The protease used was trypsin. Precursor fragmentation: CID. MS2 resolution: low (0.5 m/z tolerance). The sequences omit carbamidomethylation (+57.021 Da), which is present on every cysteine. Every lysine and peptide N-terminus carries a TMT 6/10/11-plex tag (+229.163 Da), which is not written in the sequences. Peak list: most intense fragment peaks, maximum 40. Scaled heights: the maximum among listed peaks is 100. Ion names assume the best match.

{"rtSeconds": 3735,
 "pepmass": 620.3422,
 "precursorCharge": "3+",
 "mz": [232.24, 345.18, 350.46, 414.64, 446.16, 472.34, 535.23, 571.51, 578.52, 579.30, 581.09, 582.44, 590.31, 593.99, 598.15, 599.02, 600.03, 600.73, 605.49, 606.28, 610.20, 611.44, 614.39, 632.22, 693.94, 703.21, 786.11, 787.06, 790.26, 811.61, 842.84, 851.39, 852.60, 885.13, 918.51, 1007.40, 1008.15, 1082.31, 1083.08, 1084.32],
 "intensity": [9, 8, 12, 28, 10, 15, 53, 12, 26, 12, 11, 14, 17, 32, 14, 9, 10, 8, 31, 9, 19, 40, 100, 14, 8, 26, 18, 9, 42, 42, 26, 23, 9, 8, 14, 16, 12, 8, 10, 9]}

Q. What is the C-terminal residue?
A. Residue: arginine (R).

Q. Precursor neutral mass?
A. 1858.005 Da, obtained as 3 × (m/z − 1.00728).

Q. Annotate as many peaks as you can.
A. 535.23: b7++, 790.26: y7, 605.49: b9-H2O++, 414.64: b5++, 842.84: b13++, 578.52: b8++, 703.21: y6, 786.11: b12++, 632.22: y5, 918.51: y8, 350.46: b4++, 446.16: y4, 345.18: y3

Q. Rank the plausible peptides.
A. RGQEQLQSAWTGLR, probability 99%

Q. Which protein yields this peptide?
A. Spectrin beta chain (Sptbn4, Q8VIE5), residues 1590 to 1603.

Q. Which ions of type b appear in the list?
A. b4, b5, b7, b8, b12 and b13.

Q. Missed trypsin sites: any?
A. The missed-cleavage count is 1, with no cut after R1.